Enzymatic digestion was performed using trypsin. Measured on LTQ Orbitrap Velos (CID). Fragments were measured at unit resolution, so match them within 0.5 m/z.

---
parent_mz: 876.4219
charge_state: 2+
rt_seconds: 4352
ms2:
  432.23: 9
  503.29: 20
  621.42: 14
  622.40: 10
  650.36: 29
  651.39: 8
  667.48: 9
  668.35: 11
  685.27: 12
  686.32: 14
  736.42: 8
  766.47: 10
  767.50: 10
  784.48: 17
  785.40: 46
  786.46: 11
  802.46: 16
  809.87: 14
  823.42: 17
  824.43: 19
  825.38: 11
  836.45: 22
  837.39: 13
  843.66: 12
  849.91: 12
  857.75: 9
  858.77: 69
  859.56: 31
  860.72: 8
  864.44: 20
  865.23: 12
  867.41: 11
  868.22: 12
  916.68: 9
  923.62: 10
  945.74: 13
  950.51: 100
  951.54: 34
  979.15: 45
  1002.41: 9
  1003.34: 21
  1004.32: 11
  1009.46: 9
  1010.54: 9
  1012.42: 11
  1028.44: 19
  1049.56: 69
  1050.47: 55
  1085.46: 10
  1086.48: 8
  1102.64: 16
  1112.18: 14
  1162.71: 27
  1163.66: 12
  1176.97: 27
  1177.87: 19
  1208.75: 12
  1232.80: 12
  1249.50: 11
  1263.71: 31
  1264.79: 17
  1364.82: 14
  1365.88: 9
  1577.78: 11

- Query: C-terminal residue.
  Arginine, i.e. R.

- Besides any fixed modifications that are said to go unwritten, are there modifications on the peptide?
  No, nothing to report.

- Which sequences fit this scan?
  #1 DGNTTTLVNWFAEGAR	0.99

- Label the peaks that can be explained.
  * 432.23 = y4
* 503.29 = y5
* 650.36 = y6
* 651.39 = y6+i
* 686.32 = b7-17
* 784.48 = b8-18
* 785.40 = b8-17
* 786.46 = b8-17+i
* 802.46 = b8
* 836.45 = y7
* 837.39 = y7+i
* 867.41 = prec-18^2
* 950.51 = y8
* 951.54 = y8+i
* 1049.56 = y9
* 1050.47 = y9+i
* 1085.46 = b10-17
* 1086.48 = b10-17+i
* 1102.64 = b10
* 1162.71 = y10
* 1163.66 = y10+i
* 1249.50 = b11
* 1263.71 = y11
* 1264.79 = y11+i
* 1364.82 = y12
* 1365.88 = y12+i
* 1577.78 = b15